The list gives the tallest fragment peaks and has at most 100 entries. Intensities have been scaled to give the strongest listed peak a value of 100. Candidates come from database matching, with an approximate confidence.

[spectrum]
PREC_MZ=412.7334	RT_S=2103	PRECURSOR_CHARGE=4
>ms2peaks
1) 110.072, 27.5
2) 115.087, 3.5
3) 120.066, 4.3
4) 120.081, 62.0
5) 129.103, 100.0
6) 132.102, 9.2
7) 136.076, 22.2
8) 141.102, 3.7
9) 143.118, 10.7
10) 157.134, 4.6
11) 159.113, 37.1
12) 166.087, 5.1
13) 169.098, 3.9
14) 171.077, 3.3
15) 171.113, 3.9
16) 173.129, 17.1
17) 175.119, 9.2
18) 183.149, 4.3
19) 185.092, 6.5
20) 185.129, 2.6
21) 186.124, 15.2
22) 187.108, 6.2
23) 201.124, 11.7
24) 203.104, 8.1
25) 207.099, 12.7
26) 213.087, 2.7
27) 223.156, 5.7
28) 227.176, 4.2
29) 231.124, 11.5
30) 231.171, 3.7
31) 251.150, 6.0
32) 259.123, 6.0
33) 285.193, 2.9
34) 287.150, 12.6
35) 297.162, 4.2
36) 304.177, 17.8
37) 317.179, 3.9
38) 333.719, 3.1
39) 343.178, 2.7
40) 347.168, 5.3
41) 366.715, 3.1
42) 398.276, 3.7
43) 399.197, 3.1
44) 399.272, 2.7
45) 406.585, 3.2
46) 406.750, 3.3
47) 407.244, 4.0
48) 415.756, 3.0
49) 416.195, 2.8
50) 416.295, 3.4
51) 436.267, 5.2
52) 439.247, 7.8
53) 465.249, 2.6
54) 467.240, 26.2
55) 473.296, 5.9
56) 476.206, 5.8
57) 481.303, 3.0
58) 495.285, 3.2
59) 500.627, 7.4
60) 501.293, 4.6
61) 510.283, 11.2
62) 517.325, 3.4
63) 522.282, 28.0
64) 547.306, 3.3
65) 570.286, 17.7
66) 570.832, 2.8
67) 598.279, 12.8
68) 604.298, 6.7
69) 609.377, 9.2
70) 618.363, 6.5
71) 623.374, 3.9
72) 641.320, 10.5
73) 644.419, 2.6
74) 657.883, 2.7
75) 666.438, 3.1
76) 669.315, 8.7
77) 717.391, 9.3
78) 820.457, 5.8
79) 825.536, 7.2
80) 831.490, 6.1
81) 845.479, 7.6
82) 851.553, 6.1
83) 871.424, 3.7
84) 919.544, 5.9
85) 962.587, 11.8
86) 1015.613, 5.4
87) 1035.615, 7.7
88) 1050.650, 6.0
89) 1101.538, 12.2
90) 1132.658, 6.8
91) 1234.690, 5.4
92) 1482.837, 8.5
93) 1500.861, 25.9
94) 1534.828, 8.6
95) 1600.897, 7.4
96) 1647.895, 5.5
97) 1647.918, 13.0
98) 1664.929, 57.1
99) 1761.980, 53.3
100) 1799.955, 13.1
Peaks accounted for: 132.102 (y_1 +L) | 231.171 (y_2 +V) | 416.295 (y_4 +GK) | 666.438 (y_6 +HI) | 333.719 (y_6++) | 851.553 (y_8 +GK) | 1050.650 (y_10 +AQ) | 1500.861 (y_13 +RYM) | 304.177 (b_2 +FR) | 467.240 (b_3 +Y) | 598.279 (b_4 +M) | 669.315 (b_5 +A) | 399.197 (b_6++ +Q) | 398.276 (y_4-H2O) | 962.587 (y_9-NH3) | 287.150 (b_2-NH3) | 1101.538 (b_9-H2O) | 439.247 (a_3) | 570.286 (a_4) | 641.320 (a_5) | 1647.918 (precursor) | 285.193 (internal GKV) | 436.267 (internal GKHI) | 110.072 (imm(H)) | 120.081 (imm(F)) | 136.076 (imm(Y))
Leading candidate: FRYMAQGKHIGKVL
Match confidence: 99%
Monoisotopic mass: 1646.9079 Da; Precursor error: -2.1 ppm; Cleavages seen: 10 of 13; Source protein: Fatty acid synthase (Fasn, P19096); Residues: 1833-1846; Observed mass: 1646.904 Da; Order not fixed by the main ion series: G7-K8, H9-I10, G11-K12

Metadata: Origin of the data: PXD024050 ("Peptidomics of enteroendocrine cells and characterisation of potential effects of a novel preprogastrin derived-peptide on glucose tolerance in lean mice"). This one is from Mus musculus. Digestion: none; peptides measured without protease treatment. Instrument | Q Exactive.